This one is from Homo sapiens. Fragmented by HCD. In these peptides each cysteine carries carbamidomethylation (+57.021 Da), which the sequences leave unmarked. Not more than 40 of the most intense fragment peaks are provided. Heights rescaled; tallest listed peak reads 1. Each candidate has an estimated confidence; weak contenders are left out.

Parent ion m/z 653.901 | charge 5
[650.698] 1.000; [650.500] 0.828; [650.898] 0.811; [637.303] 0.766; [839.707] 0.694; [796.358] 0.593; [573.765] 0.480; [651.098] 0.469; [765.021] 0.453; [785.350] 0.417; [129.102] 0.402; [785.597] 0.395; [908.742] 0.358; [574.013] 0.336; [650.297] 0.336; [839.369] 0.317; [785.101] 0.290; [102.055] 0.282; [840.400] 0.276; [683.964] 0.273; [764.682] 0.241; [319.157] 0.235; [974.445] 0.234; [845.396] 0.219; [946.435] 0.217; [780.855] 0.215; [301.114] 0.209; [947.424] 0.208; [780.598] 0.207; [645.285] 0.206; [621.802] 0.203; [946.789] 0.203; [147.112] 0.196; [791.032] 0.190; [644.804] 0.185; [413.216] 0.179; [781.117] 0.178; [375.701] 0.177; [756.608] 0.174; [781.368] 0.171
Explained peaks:
- 147.112: y1+
- 413.216: y3+
- 637.303: y5+
- 319.157: y5++
- 375.701: y6++
- 764.682: y19+++
- 908.742: y23+++
- 946.435: y24+++
- 845.396: b8+
- 974.445: b9+
- 796.358: b21+++
- 839.369: b22+++
- 129.102: y1-H2O+
- 650.297: prec-H2O^5
- 650.500: prec-NH3^5
- 301.114: internal N[+0.9840]GQ
- 102.055: immonium E
- 650.698: prec-NH3^5 13C
- 650.898: prec-NH3^5 13C2
- 651.098: prec-NH3^5 13C3
- 765.021: y19+++ 13C
- 839.707: b22+++ 13C
Ranking: {"KN[+0.9840]GQISSEEPKQEEEREQGSDEISHHEK": "80%", "KNGQ[+0.9840]ISSEEPKQEEEREQGSDEISHHEK": "10%"}
Protein match: Caldesmon (CALD1, Q05682)
Taxon: Homo sapiens
Measured neutral mass: 3264.469 Da